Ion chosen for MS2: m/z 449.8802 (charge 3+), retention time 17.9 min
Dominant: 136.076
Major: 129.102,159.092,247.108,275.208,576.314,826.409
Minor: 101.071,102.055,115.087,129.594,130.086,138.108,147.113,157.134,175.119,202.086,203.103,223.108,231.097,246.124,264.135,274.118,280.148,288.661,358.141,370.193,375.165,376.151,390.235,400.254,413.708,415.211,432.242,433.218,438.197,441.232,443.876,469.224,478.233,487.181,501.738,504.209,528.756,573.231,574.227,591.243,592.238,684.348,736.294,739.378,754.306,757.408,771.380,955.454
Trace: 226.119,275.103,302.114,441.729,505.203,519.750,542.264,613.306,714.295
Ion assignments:
147.113 → y1 +K
275.208 → y2 +K
138.108 → y2^2
390.235 → y3 +D
576.314 → y4 +W
288.661 → y4^2
739.378 → y5 +Y
370.193 → y5^2
826.409 → y6 +S
413.708 → y6^2
955.454 → y7 +E
478.233 → y7^2
528.756 → y8^2 +T
129.102 → y1-H2O
130.086 → y1-NH3
129.594 → y2-NH3^2
280.148 → y4-NH3^2
469.224 → y7-H2O^2
519.750 → y8-H2O^2
274.118 → b2-H2O
275.103 → b2-NH3
375.165 → b3-H2O
376.151 → b3-NH3
504.209 → b4-H2O
591.243 → b5-H2O
754.306 → b6-H2O
101.071 → a1
264.135 → a2
443.876 → prec-H2O^3
203.103 → internal TE-CO
231.097 → internal TE
302.114 → internal WD
102.055 → imm(E)
136.076 → imm(Y)
159.092 → imm(W)
Candidates: {"QYTESYWDKK": 0.99}
Calculated monoisotopic mass: 1346.6143 Da
Matched intensity: 68%
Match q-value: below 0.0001
From protein: Phytoene desaturase (Celly_0458, F0R9H1)
Residues: 288-297
Taxon: Cellulophaga lytica

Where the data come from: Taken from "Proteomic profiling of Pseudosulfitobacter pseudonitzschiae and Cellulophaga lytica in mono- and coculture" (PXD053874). Species listed for the study: Cellulophaga lytica and Pseudosulfitobacter pseudonitzschiae. Sample conditions: material: cells from agar colonies; medium: RMAR agar (1.2% agar). The digestion used trypsin. Mass spectrometer: Orbitrap Exploris 480. Fragmentation method: HCD.